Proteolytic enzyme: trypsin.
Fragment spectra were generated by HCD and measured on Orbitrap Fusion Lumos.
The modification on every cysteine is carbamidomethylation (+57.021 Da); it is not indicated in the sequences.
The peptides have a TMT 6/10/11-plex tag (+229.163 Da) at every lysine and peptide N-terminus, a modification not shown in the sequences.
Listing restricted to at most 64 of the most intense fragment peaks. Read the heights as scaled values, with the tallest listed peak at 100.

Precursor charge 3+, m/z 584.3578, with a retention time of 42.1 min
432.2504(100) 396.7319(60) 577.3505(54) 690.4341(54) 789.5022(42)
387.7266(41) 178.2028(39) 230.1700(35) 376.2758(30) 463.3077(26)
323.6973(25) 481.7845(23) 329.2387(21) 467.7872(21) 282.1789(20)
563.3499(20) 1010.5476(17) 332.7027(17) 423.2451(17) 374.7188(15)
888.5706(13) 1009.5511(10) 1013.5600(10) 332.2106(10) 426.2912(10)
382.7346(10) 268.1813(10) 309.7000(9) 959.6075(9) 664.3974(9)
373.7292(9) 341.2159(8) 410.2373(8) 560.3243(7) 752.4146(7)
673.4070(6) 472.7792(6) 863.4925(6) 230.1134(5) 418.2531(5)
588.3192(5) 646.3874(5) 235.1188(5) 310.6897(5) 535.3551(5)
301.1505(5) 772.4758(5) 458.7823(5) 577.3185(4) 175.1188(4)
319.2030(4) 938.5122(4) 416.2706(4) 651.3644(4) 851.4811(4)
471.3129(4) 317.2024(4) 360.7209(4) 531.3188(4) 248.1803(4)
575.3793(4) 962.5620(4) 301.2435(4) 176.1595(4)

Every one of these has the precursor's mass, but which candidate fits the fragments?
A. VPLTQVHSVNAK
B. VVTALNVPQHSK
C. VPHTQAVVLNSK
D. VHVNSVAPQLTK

Option C, VPHTQAVVLNSK.

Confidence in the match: 99%
Assigned peaks: int. TQ at 230.1134 | whole tag at 230.1700 | int. PH at 235.1188 | b3^2+ at 282.1789 | int. TQA at 301.1505 | a1 at 301.2435 | b4-H2O^2+ at 323.6973 | b1 at 329.2387 | b4^2+ at 332.7027 | y1 at 376.2758 | b5-H2O^2+ at 387.7266 | b5^2+ at 396.7319 | b6-H2O^2+ at 423.2451 | b2 at 426.2912 | b6^2+ at 432.2504 | y2 at 463.3077 | b7-H2O^2+ at 472.7792 | b7^2+ at 481.7845 | b8^2+ at 531.3188 | a3 at 535.3551 | y3-NH3 at 560.3243 | b3 at 563.3499 | y3 at 577.3505 | b4-H2O at 646.3874 | b4 at 664.3974 | y4-NH3 at 673.4070 | y4 at 690.4341 | y5-NH3 at 772.4758 | y5 at 789.5022 | b6 at 863.4925 | y6 at 888.5706 | y7 at 959.6075 | b7 at 962.5620